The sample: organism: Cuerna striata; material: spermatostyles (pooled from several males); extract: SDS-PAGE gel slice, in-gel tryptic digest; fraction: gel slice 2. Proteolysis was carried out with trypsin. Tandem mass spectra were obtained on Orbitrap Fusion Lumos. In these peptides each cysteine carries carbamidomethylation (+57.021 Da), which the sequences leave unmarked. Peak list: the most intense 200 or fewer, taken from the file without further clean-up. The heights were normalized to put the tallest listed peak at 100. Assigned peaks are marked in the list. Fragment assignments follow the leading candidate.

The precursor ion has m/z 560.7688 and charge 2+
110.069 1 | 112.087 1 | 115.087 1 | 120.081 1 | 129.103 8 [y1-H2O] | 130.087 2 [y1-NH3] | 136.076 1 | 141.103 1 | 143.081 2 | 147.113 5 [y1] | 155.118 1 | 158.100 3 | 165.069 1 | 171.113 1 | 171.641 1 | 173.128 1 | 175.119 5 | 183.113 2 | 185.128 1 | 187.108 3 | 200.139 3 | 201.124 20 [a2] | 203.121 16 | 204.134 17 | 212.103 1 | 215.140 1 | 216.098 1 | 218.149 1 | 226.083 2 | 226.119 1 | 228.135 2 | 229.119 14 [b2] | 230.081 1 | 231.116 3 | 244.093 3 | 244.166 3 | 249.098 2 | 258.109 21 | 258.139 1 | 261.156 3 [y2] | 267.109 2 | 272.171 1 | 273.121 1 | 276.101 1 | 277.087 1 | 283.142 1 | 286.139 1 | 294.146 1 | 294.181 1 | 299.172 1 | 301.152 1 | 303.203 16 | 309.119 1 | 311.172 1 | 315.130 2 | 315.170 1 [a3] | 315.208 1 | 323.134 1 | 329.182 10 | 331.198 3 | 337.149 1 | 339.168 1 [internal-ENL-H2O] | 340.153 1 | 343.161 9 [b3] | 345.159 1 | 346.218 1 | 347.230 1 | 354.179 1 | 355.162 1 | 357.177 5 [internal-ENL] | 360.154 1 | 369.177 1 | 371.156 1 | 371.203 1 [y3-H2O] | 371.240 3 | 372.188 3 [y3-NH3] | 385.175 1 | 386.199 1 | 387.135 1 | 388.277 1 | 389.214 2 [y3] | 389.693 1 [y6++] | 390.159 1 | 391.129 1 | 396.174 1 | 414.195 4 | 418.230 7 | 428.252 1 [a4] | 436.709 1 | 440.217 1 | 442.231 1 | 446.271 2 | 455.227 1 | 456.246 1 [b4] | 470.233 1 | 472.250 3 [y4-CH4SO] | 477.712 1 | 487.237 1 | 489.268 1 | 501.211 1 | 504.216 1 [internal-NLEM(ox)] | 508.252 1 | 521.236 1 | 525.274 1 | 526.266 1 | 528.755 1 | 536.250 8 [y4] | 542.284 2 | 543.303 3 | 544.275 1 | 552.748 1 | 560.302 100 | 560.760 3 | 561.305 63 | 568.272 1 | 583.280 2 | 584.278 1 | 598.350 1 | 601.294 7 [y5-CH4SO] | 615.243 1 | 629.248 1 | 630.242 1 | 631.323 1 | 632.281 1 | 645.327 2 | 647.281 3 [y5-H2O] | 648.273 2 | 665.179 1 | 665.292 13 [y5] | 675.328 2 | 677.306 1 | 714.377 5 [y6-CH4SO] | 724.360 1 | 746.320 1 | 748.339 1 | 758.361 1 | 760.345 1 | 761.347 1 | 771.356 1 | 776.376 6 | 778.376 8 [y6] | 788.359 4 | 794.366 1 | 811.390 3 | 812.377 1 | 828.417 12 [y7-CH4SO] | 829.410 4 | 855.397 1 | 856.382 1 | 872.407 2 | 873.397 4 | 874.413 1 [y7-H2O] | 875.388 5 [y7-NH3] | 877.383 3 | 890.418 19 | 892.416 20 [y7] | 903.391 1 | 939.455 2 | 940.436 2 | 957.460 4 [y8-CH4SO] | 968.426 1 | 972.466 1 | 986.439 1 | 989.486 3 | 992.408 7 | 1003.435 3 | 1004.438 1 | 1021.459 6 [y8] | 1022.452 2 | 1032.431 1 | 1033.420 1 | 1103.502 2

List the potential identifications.
- VENLEM(ox)QNK (confidence 99%)